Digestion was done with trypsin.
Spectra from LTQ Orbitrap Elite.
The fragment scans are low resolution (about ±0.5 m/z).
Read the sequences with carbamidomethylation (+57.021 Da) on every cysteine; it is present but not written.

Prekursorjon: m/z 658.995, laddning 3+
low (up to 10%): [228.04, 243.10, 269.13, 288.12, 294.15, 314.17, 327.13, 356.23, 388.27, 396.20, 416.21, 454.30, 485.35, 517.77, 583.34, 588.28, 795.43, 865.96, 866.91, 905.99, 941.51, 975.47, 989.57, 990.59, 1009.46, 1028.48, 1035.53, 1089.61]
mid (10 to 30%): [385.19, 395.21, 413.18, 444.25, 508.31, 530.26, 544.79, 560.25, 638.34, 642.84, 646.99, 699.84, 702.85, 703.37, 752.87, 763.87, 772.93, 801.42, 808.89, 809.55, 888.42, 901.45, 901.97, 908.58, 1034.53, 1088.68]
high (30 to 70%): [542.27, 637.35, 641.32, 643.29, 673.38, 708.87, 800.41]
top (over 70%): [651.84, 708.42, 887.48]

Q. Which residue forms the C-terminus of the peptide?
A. It is lysine (K).

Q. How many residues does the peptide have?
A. Length: 17 residues.

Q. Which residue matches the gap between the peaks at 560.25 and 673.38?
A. The separation is 113.13, consistent with leucine or isoleucine (L/I) at residue mass 113.08.

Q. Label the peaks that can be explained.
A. 294.15 (y2 +FK), 395.21 (y3 +T), 508.31 (y4 +L), 637.35 (y5 +E), 800.41 (y6 +Y), 887.48 (y7 +S), 444.25 (y7^2), 1034.53 (y8 +F), 517.77 (y8^2), 651.84 (y11^2 +PGN), 708.42 (y12^2 +L), 772.93 (y13^2 +E), 560.25 (b5), 673.38 (b6 +L), 941.51 (b9 +PGN), 544.79 (b10^2 +F), 588.28 (b11^2 +S), 642.84 (y11-H2O^2), 763.87 (y13-H2O^2), 413.18 (b4-H2O), 542.27 (b5-H2O), 905.99 (b16-H2O^2), 396.20 (y3 iso1), 801.42 (y6 iso1), 888.42 (y7 iso1), 1035.53 (y8 iso1)

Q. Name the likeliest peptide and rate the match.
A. ESTLELPGNFSYELTFK
Confidence: 0.99
Alternatives: none in contention

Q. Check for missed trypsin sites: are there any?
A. No missed cleavages.

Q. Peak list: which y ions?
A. y2, y3, y4, y5, y6, y7, y8, y11, y12 and y13.